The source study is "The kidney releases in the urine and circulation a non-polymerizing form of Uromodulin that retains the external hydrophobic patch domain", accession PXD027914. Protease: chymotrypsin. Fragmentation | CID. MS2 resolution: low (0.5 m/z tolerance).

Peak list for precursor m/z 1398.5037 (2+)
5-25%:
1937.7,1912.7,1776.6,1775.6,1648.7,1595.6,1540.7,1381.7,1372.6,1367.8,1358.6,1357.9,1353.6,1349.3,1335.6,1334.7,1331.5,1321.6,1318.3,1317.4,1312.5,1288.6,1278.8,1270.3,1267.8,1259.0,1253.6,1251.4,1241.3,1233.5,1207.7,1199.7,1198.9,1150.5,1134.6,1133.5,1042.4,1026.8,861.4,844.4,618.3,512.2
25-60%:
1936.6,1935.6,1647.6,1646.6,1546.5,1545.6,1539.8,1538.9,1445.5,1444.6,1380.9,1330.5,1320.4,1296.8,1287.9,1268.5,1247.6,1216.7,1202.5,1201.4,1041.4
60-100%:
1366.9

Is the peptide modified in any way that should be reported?
Yes, the peptide carries carbamidomethylation on C2, carbamidomethylation on C8, carbamidomethylation on C14, oxidation on M19 and carbamidomethylation on C20.

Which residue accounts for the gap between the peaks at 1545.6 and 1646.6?
The spacing of 101.0 matches threonine (T), whose residue mass is 101.0.

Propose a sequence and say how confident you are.
* TC[Carbamidomethyl]QDINEC[Carbamidomethyl]ETTNEC[Carbamidomethyl]REDEM[Oxidation]C[Carbamidomethyl]W (99%)

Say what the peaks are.
512.2 -> y3, 618.3 -> b5, 844.4 -> b7-NH3, 861.4 -> b7, 1041.4 -> y7, 1042.4 -> y7 M+1, 1133.5 -> b9-NH3, 1134.6 -> b9-NH3 M+1, 1150.5 -> b9, 1201.4 -> y8, 1202.5 -> y8 M+1, 1216.7 -> b19^2, 1233.5 -> b10-H2O, 1251.4 -> b10, 1259.0 -> y19-H2O^2, 1312.5 -> y9-H2O, 1330.5 -> y9, 1331.5 -> y9 M+1, 1444.6 -> y10, 1445.5 -> y10 M+1, 1545.6 -> y11, 1546.5 -> y11 M+1, 1595.6 -> b13, 1646.6 -> y12, 1647.6 -> y12 M+1, 1775.6 -> y13, 1776.6 -> y13 M+1, 1935.6 -> y14, 1936.6 -> y14 M+1

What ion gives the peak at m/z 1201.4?
m/z 1201.4 corresponds to y8, i.e. the last 8 residues (CREDEMCW), charge 1+.

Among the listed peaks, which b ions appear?
b5, b7, b9, b10, b13 and b19.

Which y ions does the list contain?
y3, y7, y8, y9, y10, y11, y12, y13 and y14.

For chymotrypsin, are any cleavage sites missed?
Count: 0.